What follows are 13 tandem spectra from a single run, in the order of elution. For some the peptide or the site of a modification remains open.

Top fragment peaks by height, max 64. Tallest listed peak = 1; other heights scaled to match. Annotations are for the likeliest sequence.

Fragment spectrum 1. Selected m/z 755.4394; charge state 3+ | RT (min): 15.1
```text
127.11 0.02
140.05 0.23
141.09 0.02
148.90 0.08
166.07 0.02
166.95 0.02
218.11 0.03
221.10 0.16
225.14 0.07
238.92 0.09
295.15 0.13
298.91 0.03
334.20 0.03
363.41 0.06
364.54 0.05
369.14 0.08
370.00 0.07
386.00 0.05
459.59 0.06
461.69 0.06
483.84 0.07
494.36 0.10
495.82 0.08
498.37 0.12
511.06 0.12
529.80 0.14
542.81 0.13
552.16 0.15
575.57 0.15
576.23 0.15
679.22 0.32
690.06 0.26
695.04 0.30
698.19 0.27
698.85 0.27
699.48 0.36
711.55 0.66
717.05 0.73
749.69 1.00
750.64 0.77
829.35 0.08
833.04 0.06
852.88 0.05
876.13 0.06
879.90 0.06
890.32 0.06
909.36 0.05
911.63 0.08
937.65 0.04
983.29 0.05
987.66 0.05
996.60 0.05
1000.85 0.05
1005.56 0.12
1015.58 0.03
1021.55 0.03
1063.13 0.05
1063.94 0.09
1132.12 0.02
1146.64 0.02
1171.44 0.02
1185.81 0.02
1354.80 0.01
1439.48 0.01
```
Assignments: nothing assigned
Interpretation: no confident match

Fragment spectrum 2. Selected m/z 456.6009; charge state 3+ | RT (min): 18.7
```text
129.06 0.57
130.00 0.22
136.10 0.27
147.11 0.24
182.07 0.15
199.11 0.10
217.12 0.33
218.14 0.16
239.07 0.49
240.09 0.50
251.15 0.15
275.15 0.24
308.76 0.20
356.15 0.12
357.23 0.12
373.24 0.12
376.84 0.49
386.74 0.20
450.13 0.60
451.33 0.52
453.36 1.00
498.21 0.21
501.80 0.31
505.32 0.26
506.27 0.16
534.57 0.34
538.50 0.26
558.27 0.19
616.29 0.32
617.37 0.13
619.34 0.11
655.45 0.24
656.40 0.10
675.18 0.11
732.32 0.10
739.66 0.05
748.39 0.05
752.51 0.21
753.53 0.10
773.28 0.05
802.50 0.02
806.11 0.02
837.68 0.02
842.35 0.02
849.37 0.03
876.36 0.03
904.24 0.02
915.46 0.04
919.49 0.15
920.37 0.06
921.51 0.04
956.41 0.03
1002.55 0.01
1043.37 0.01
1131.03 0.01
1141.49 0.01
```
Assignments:
m/z 129.06: y1-H2O
m/z 147.11: y1
m/z 240.09: b2-H2O
m/z 275.15: y2
m/z 308.76: b5²⁺
m/z 357.23: b6²⁺
m/z 376.84: y7²⁺
m/z 538.50: b10-H2O²⁺
m/z 558.27: y5
m/z 616.29: b5
m/z 617.37: b5 isotope
m/z 655.45: y6
m/z 656.40: y6 isotope
m/z 752.51: y7
m/z 753.53: y7 isotope
Interpretation: KEETQPPVALKK
Est. probability: 70%
Alternative assignments: something unlisted - 30%

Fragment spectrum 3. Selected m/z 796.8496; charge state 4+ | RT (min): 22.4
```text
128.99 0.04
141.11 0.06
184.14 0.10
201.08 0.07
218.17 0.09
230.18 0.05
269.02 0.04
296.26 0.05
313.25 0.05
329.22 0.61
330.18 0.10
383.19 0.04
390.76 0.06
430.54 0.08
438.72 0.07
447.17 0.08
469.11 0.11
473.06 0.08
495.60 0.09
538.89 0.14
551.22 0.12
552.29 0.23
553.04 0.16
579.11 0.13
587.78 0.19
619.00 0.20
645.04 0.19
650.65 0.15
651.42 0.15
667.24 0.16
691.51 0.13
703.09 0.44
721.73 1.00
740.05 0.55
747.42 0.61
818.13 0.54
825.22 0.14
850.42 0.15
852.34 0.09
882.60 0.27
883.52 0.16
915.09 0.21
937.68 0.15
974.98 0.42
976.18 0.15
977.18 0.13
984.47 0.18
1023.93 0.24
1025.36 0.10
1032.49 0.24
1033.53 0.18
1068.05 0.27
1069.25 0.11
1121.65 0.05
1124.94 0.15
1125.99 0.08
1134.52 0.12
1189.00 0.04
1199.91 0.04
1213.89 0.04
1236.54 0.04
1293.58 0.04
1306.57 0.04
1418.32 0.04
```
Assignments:
m/z 201.08: b2
m/z 329.22: y3
m/z 551.22: a5
m/z 579.11: b5
m/z 619.00: b11²⁺
m/z 645.04: y7
m/z 667.24: y13²⁺
m/z 818.13: y16²⁺
m/z 882.60: y17²⁺
m/z 915.09: y26³⁺
m/z 974.98: y19²⁺
m/z 1025.36: b19-H2O²⁺
m/z 1032.49: y20²⁺
m/z 1068.05: y21²⁺
m/z 1124.94: y22²⁺
m/z 1189.00: y23²⁺
m/z 1236.54: b11
m/z 1293.58: b12
Interpretation: LSLQHTQQNADGQEDGESERNSDGSGDPGR
Est. probability: 99%
Molecular formula: C123H194N44O56; Bond coverage: 14 of 29; Protein: Carboxyl-terminal PDZ ligand of neuronal nitric oxide synthase protein (Nos1ap, Q9D3A8); Residues whose order the peaks leave open: L1-S2, L3-Q4, T6-Q7, D15-E17, S18-D23, G24-D27, P28-R30

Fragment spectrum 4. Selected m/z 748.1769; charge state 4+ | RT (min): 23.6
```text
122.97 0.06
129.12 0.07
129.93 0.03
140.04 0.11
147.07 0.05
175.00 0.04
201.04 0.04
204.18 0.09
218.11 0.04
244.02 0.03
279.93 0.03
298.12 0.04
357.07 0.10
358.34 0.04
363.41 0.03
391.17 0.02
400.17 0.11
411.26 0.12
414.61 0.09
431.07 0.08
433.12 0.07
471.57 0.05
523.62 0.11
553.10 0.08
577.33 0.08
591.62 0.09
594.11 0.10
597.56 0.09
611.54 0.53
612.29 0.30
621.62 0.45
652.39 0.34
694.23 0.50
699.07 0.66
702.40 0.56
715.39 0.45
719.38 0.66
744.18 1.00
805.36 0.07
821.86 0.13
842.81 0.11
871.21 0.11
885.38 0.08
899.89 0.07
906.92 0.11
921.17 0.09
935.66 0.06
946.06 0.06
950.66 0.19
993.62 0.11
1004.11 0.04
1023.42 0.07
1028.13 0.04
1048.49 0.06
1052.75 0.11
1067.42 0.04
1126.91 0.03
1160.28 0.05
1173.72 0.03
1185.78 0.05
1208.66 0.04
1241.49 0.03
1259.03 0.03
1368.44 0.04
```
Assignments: nothing assigned
Interpretation: no confident match

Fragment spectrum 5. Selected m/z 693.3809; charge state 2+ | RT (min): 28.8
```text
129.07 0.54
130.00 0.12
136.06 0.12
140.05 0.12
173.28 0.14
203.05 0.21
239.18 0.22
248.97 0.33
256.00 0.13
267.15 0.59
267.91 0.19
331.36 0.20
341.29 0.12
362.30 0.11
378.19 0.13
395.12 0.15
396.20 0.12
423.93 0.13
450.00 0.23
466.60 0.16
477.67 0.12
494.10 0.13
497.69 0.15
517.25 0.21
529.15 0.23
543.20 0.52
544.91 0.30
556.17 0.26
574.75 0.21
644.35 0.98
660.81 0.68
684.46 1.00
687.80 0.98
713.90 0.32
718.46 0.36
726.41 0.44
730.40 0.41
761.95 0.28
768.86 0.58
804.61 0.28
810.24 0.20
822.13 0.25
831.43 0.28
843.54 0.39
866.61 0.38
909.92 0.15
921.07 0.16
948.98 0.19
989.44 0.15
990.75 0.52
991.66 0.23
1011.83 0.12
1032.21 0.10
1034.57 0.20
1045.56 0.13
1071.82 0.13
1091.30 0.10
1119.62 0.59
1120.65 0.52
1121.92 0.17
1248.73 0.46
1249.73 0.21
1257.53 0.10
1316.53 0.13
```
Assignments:
m/z 129.07: y1-H2O
m/z 239.18: a2
m/z 267.15: b2
m/z 378.19: b3-H2O
m/z 543.20: b4
m/z 684.46: precursor-H2O²⁺
m/z 730.40: y7
m/z 843.54: y8
m/z 990.75: y9
m/z 991.66: y9 isotope
m/z 1119.62: y10
m/z 1120.65: y10 isotope
m/z 1248.73: y11
m/z 1249.73: y11 isotope
Interpretation: HEEFIATIRAAK
Est. probability: 90%
Molecular formula: C62H100N18O18; Bond coverage: 5 of 11; Protein: Zinc finger C2HC domain-containing protein 1A (Zc2hc1a, Q8BJH1); Residues whose order the peaks leave open: A6-K12

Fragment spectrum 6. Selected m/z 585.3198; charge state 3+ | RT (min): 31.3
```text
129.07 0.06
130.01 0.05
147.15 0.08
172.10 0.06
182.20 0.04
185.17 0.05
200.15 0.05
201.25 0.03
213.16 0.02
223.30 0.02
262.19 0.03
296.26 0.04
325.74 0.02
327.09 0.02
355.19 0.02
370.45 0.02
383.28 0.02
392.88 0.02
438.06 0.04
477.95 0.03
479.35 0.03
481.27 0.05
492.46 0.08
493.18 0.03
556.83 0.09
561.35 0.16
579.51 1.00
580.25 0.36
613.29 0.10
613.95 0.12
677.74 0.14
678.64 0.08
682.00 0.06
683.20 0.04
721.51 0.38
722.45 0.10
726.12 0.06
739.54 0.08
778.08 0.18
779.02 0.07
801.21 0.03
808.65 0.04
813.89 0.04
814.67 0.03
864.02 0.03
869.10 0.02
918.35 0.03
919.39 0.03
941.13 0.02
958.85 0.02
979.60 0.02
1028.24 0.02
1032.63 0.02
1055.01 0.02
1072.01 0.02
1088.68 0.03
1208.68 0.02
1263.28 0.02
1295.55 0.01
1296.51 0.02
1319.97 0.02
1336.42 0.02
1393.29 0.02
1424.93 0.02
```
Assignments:
m/z 129.07: y1-H2O
m/z 147.15: y1
m/z 172.10: a2
m/z 182.20: b2-H2O
m/z 200.15: b2
m/z 296.26: b3-NH3
m/z 492.46: y8²⁺
m/z 556.83: y9²⁺
m/z 579.51: precursor-H2O³⁺
m/z 613.29: y10²⁺
m/z 677.74: y11²⁺
m/z 721.51: y12²⁺
m/z 778.08: y13²⁺
Interpretation: QALSEIETRHSEIIK
Est. probability: 99%
Molecular formula: C75H128N22O26; Bond coverage: 7 of 14; Protein: Syntaxin-1A (Stx1a, O35526); Residues whose order the peaks leave open: Q1-A2, T8-I14

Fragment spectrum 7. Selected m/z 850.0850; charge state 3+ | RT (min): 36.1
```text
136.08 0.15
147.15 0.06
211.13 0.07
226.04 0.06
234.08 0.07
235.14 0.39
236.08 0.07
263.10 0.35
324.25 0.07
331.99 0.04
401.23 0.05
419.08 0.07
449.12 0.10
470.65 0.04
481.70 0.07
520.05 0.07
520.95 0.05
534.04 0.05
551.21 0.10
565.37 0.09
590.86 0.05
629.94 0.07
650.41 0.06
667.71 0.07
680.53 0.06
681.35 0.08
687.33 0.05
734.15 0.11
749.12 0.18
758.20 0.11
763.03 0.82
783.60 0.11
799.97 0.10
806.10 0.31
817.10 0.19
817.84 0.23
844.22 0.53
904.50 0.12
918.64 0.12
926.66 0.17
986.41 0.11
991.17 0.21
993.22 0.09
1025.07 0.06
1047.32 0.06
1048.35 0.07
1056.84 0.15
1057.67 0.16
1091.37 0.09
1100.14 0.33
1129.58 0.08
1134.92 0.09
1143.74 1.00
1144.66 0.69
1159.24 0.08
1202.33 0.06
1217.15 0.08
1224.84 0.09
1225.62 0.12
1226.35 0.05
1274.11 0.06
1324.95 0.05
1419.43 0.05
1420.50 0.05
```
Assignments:
m/z 136.08: imm. Y
m/z 147.15: y1
m/z 234.08: y2
m/z 235.14: a2
m/z 263.10: b2
m/z 331.99: b3-H2O
m/z 419.08: b4-H2O
m/z 449.12: y5
m/z 520.05: y6
m/z 565.37: y12²⁺
m/z 629.94: y13²⁺
m/z 806.10: y16²⁺
m/z 817.10: y23³⁺
m/z 844.22: precursor-H2O³⁺
m/z 904.50: y10
m/z 926.66: y18²⁺
m/z 991.17: y19²⁺
m/z 1056.84: y20²⁺
m/z 1100.14: y21²⁺
m/z 1129.58: y12
m/z 1143.74: y22²⁺
m/z 1224.84: y23²⁺
m/z 1419.43: b12
m/z 1420.50: b12 isotope
Interpretation: VYSSMEQLSQHEPKTPVSASGASK
Est. probability: 99%
Molecular formula: C108H174N30O39S; Bond coverage: 14 of 23; Protein: Microtubule-associated serine/threonine-protein kinase 1 (Mast1, Q9R1L5); Residues whose order the peaks leave open: Q7-L8, S9-H11, P13-K14, T15-S18, S20-A22

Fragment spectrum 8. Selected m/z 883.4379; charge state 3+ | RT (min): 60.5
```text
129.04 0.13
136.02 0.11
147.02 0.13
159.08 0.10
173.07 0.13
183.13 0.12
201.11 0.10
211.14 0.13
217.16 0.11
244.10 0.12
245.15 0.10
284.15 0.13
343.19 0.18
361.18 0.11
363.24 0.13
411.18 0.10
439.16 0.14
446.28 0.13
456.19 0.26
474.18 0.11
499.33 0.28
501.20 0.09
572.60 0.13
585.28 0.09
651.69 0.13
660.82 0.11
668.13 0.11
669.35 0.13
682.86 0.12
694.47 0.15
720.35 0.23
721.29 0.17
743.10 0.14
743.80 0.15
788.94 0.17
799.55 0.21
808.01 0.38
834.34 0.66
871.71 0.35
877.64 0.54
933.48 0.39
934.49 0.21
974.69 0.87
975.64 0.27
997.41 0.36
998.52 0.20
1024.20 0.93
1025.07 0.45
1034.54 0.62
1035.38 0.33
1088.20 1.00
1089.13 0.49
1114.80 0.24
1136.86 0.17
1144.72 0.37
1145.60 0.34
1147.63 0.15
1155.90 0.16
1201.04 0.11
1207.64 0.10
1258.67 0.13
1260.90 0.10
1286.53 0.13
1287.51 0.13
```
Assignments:
m/z 147.02: y1
m/z 159.08: imm. W
m/z 173.07: b2
m/z 343.19: b4-H2O
m/z 361.18: b4
m/z 363.24: y3
m/z 446.28: a5
m/z 456.19: b5-H2O
m/z 474.18: b5
m/z 585.28: b6-NH3
m/z 694.47: b13²⁺
m/z 720.35: y7
m/z 808.01: b15²⁺
m/z 834.34: y8
m/z 877.64: precursor-H2O³⁺
m/z 933.48: y9
m/z 934.49: y9 isotope
m/z 974.69: y18²⁺
m/z 1024.20: y19²⁺
m/z 1034.54: y10
m/z 1035.38: y10 isotope
m/z 1088.20: y20²⁺
m/z 1144.72: y21²⁺ or b11
m/z 1147.63: y11
m/z 1258.67: b12
Interpretation: GDSTLQVSSRLNENLTVNGGGWSEK
Est. probability: 99%
Molecular formula: C110H178N34O42; Bond coverage: 14 of 24; Protein: Protein LYRIC (Mtdh, Q80WJ7); Residues whose order the peaks leave open: G1-D2, S3-T4, S8-N12, G19-W22, S23-E24

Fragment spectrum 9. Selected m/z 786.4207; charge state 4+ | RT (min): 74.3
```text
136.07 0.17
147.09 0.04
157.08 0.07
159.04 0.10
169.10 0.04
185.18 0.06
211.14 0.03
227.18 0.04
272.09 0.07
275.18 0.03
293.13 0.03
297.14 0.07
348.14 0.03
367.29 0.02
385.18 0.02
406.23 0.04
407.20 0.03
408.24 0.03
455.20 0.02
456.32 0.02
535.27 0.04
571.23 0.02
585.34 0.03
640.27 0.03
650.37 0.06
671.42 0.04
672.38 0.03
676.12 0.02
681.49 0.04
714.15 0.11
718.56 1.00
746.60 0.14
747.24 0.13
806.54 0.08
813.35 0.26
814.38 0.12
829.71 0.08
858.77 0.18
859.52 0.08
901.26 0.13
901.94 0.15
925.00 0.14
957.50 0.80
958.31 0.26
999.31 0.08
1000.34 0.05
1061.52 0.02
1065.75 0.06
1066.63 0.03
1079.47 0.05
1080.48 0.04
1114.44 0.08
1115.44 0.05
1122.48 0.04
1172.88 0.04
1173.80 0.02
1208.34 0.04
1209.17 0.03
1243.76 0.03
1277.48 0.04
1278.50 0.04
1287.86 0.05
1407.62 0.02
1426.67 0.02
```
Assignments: nothing assigned
Interpretation: unidentified

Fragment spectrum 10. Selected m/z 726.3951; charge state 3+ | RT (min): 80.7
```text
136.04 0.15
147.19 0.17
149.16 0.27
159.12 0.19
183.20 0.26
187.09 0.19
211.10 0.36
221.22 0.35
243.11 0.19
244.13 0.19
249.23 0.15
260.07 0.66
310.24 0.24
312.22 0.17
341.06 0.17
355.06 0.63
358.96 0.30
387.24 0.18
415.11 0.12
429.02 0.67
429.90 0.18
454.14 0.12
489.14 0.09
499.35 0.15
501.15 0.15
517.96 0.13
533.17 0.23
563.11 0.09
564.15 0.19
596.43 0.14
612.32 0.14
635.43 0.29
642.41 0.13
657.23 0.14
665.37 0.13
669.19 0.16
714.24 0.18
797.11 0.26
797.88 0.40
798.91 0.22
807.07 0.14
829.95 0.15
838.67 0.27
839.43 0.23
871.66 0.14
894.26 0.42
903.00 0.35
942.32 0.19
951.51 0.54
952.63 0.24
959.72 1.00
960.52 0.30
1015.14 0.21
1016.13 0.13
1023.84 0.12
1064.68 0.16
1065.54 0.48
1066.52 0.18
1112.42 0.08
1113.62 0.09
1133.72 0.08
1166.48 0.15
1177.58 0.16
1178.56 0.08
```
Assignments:
m/z 136.04: imm. Y
m/z 147.19: y1
m/z 243.11: y2-NH3 or b2-NH3
m/z 260.07: y2 or b2
m/z 355.06: b3-H2O
m/z 501.15: b4
m/z 533.17: y9²⁺
m/z 612.32: b5-NH3
m/z 903.00: y15²⁺
m/z 951.51: y8
m/z 952.63: y8 isotope
m/z 959.72: y16²⁺ or b16²⁺
m/z 1023.84: y17²⁺
m/z 1064.68: y9
m/z 1113.62: b9
m/z 1177.58: y10
m/z 1178.56: y10 isotope
Interpretation: MQLQQELELLNAYQSKIK
Est. probability: 98%
Molecular formula: C96H161N25O30S; Bond coverage: 7 of 17; Protein: Serine/threonine-protein kinase TAO1 (Taok1, Q5F2E8); Residues whose order the peaks leave open: Q2-L3, Q5-E8, N11-I17

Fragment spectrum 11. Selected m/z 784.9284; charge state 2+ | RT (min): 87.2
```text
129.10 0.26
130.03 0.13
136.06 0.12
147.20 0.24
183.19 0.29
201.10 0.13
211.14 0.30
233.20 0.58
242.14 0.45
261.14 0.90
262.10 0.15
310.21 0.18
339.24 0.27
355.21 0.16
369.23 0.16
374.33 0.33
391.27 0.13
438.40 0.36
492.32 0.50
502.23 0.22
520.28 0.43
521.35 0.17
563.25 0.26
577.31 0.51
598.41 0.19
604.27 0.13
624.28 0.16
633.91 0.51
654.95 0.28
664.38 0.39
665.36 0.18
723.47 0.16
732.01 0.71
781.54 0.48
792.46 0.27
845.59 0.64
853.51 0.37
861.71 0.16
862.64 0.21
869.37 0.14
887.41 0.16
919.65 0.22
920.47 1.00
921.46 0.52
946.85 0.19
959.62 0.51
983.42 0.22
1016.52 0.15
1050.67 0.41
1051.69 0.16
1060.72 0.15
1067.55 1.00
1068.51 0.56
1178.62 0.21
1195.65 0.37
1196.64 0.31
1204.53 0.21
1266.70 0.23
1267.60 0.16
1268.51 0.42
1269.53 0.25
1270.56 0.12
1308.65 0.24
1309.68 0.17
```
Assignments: nothing assigned
Interpretation: not identified

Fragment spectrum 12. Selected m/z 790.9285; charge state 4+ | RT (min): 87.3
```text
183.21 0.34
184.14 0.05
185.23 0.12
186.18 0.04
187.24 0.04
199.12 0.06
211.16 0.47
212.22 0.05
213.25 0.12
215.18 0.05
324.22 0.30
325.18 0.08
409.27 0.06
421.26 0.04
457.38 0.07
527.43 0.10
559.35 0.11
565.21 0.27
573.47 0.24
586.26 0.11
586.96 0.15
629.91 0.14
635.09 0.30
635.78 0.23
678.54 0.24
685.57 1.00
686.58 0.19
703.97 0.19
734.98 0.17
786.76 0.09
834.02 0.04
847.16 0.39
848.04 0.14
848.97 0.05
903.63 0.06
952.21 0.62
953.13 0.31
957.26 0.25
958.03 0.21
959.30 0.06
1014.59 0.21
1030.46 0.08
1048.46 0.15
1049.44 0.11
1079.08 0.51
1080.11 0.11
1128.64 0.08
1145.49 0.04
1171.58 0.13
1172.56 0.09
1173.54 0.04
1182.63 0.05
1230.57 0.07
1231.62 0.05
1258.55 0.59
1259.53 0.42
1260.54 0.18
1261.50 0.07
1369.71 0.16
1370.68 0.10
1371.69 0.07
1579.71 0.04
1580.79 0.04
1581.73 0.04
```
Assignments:
m/z 215.18: b2
m/z 527.43: y14³⁺ or b5-H2O
m/z 565.21: y15³⁺
m/z 573.47: b10²⁺
m/z 586.26: y10²⁺
m/z 629.91: b11²⁺
m/z 635.09: y17³⁺
m/z 678.54: b12²⁺
m/z 685.57: y12²⁺
m/z 734.98: b13²⁺
m/z 786.76: precursor-H2O⁴⁺
m/z 847.16: y15²⁺
m/z 903.63: y16²⁺
m/z 952.21: y17²⁺
m/z 1030.46: b9-H2O
m/z 1048.46: b9
m/z 1049.44: b9 isotope
m/z 1145.49: b10
m/z 1171.58: y10
m/z 1172.56: y10 isotope
m/z 1258.55: b11
m/z 1259.53: b11 isotope
m/z 1369.71: y12
m/z 1370.68: y12 isotope
m/z 1579.71: y14
m/z 1580.79: y14 isotope
Interpretation: LTQDSRMESPIPILPLPTPDAETEKLIR
Est. probability: 90%
Molecular formula: C139H234N36O45S; Bond coverage: 9 of 27; Residues whose order the peaks leave open: L1-T2, Q3-S9, P15-L16, P17-T18, P19-R28

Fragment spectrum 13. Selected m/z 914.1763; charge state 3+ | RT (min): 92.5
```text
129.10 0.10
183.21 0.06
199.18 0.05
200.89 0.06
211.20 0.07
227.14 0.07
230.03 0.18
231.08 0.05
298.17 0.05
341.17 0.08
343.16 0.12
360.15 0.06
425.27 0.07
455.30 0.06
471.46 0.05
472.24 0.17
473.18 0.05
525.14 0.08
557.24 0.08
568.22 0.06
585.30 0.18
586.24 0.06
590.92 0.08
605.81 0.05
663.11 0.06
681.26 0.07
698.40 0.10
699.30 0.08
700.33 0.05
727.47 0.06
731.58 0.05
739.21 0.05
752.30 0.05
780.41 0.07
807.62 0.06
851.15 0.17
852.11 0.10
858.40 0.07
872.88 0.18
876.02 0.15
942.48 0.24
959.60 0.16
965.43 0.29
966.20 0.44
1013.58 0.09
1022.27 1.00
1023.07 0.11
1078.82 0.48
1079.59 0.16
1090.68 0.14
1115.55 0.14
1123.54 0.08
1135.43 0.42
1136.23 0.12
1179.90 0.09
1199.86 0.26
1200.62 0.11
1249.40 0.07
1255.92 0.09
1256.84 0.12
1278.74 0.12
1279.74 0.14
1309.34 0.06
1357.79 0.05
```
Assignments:
m/z 129.10: y1-H2O
m/z 230.03: b2
m/z 343.16: b3
m/z 455.30: b4-NH3
m/z 472.24: b4
m/z 473.18: b4 isotope
m/z 568.22: b5-NH3
m/z 585.30: b5
m/z 586.24: b5 isotope
m/z 681.26: b6-NH3
m/z 698.40: b6
m/z 807.62: y15²⁺
m/z 851.15: y16²⁺
m/z 876.02: y24³⁺
m/z 965.43: y18²⁺
m/z 1022.27: y19²⁺
m/z 1078.82: y20²⁺
m/z 1135.43: y21²⁺
m/z 1199.86: y22²⁺
Interpretation: DNLELILTQSVDEIGVRGDLVSVKK
Est. probability: 90%
Molecular formula: C119H206N32O41; Bond coverage: 9 of 24; Protein: Large ribosomal subunit protein bL9m (Mrpl9, Q99N94); Residues whose order the peaks leave open: T8-Q9, V11-K25

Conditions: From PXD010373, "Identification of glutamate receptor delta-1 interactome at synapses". The sample comes from Mus musculus. Synaptic membranes from P15 brains; IP with anti-GluD1 or rabbit IgG cross-linked to protein G magnetic beads; on-bead trypsin/LysC digestion, C18 StageTip; nanoLC C18 50 cm, 100 min gradient; Orbitrap Fusion, HCD, ion trap MS/MS. Sample conditions: strain: Swiss; material: brain synaptic membrane fraction; time: postnatal day 15; extract: immunoprecipitation, on-bead tryptic digest. The proteins were cleaved with trypsin. The fragmentation method was HCD, and the measurements were made on Orbitrap Fusion Lumos. The fragment scans are low resolution (about ±0.5 m/z).